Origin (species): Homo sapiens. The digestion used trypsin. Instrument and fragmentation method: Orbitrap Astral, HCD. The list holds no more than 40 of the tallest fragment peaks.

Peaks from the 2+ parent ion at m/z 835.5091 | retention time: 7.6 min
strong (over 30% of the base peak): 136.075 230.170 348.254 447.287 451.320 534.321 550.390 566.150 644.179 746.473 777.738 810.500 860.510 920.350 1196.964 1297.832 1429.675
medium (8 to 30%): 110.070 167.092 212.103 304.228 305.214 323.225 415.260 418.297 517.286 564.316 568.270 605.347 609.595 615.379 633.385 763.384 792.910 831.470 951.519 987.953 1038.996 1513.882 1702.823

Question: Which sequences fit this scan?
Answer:
#1 (tmtpro)-AASVLNPYVK(tmtpro) - almost certain

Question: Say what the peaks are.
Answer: 136.075 Imm-Y, 305.214 intact tag, 348.254 a1, 447.287 b2, 451.320 y1, 534.321 b3, 550.390 y2, 615.379 b4-H2O, 633.385 b4, 746.473 b5, 810.500 y4, 860.510 b6

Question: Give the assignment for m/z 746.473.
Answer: The annotation at m/z 746.473 is b5, which stands for the first 5 residues (AASVL), charge 1+.

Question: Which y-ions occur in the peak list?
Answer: y1, y2 and y4.

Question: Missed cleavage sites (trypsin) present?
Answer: No missed sites.

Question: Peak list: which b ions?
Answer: b2, b3, b4, b5 and b6.